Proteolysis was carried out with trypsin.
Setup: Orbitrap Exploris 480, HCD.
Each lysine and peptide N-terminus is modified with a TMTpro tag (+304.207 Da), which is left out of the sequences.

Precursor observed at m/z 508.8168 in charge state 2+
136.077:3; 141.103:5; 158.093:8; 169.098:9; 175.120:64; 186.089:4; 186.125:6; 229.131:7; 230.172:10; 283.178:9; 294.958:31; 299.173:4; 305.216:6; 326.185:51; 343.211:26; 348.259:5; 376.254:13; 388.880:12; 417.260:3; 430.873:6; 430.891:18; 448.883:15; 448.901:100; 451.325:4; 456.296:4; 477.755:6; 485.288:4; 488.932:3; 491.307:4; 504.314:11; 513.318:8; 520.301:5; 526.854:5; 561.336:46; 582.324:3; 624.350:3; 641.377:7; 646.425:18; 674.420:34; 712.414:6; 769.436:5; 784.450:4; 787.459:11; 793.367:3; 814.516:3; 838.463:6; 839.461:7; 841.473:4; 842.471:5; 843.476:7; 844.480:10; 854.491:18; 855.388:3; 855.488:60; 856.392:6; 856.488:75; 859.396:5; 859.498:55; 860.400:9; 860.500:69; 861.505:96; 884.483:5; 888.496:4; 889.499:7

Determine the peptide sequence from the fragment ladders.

Taking the precursor at m/z 508.8168 with its charge of 2+, we get a neutral mass of 1015.619 Da.

y series from the C-terminal end, starting value H2O + H+ (19.018):
y1 175.120: +156.102 = R
y3 343.211: +168.091 = a gap, perhaps A + P
y4 456.296: +113.085 = L/I
y5 513.318: +57.022 = G
y6 641.377: +128.059 = Q
Intact peptide (MH+) less the final y ion: 375.25 = A with the terminal +304.21

b series (read from the N-terminus; start 1.007, a proton):
b1 376.254: +375.247 = A with the terminal +304.21
b2 504.314: +128.060 = Q
b3 561.336: +57.022 = G
b4 674.420: +113.084 = L/I
From the final b ion to the whole peptide (MH+ minus water): 324.20 = a stretch that the mass alone does not identify

Putting the steps together: AQGL{168.091}R. This is not a full sequence. Any L could be I.

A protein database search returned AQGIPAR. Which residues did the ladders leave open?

168.091 = PA (calculated 168.090)
Total: 1015.610 Da calculated, 1015.619 Da from the precursor.

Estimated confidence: 99%
Ions assigned:
158.09	y1-NH3
175.12	y1
229.13	y2-NH3
299.17	int QGI
305.22	cleaved tag
326.19	y3-NH3
343.21	y3
348.26	a1
376.25	b1
456.30	y4
504.31	b2
513.32	y5
561.34	b3
624.35	y6-NH3
641.38	y6
646.43	a4
674.42	b4